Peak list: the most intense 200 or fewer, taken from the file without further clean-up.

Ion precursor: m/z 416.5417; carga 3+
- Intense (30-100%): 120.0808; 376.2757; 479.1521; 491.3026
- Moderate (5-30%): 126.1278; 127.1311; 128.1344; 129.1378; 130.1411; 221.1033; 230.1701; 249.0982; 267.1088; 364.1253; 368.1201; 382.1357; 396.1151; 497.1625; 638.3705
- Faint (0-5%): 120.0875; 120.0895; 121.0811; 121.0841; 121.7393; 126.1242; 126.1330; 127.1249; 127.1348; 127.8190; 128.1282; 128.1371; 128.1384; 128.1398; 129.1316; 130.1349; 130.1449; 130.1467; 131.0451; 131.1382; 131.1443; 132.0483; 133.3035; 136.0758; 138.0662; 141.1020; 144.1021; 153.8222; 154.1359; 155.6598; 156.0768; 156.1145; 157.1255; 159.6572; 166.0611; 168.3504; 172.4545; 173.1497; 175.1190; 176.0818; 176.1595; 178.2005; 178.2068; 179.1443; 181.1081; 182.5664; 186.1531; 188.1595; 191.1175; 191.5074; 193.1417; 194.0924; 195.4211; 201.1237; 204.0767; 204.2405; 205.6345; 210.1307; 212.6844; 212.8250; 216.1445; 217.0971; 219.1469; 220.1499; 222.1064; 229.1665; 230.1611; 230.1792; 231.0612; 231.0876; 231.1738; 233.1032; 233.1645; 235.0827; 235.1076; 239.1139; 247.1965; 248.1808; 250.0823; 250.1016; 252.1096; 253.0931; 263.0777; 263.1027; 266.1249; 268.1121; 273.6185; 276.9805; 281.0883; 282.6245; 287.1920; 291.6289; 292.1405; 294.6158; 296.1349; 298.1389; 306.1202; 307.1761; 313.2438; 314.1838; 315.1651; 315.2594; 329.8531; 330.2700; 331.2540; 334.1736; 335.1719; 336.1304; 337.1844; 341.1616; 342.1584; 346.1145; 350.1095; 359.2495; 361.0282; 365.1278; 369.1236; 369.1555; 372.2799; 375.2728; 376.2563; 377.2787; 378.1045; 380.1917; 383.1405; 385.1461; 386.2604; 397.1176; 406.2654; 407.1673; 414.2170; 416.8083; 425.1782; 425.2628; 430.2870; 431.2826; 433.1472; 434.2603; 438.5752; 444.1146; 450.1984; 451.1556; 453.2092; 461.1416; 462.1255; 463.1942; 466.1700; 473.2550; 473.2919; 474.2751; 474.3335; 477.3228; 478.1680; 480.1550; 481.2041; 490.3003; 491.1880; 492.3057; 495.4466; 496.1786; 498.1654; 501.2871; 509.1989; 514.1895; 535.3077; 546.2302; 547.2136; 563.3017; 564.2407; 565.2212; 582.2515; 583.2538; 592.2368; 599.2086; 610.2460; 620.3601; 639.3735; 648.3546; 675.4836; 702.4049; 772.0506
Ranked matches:
  EHDDIFDK[+229.1629] (confidence 0.99)
Molecular formula: C52[13C]4H83N12[15N]O19
Theoretical neutral mass: 1246.6033 Da
Explained intensity: 81%
Bonds covered: 6 of 7
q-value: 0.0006
Observed mass: 1246.603 Da
Fragment assignments: 120.0808: imm F, 126.1242: reporter ion, 126.1278: reporter ion, 126.1330: reporter ion, 127.1249: reporter ion, 127.1311: reporter ion, 127.1348: reporter ion, 128.1282: reporter ion, 128.1344: reporter ion, 128.1371: reporter ion, 128.1384: reporter ion, 128.1398: reporter ion, 129.1316: reporter ion, 129.1378: reporter ion, 130.1349: reporter ion, 130.1411: reporter ion, 130.1449: reporter ion, 130.1467: reporter ion, 131.1382: reporter ion, 131.1443: reporter ion, 182.5664: b3-H2O++, 230.1701: cleaved tag, 231.0612: int DD, 235.1076: int FD-CO, 239.1139: a2, 249.0982: b2-H2O, 250.1016: b2-H2O iso1, 253.0931: int HD, 263.1027: int FD, 267.1088: b2, 268.1121: b2 iso1, 359.2495: y1-NH3, 364.1253: b3-H2O, 365.1278: b3-H2O iso1, 368.1201: int HDD, 369.1236: int HDD iso1, 376.2757: y1, 377.2787: y1 iso1, 382.1357: b3, 383.1405: b3 iso1, 473.2919: y2-H2O, 474.2751: y2-NH3, 479.1521: b4-H2O, 480.1550: b4-H2O iso1, 481.2041: int HDDI, 491.3026: y2, 492.3057: y2 iso1, 497.1625: b4, 498.1654: b4 iso1, 582.2515: a5, 583.2538: a5 iso1, 592.2368: b5-H2O, 610.2460: b5, 620.3601: y3-H2O, 638.3705: y3, 639.3735: y3 iso1

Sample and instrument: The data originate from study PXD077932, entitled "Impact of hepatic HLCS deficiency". Sampled organism(s): Mus musculus. Recorded for this sample: run type: fraction series; material: liver; genotype: Hlcs floxed; time: 24 h fasted; tmt mix: eGFP-injected control and iCre-injected Hlcs liver knockout; fraction: 2. The digesting enzyme was trypsin. Tandem mass spectra were obtained on Orbitrap Fusion Lumos by means of HCD fragmentation.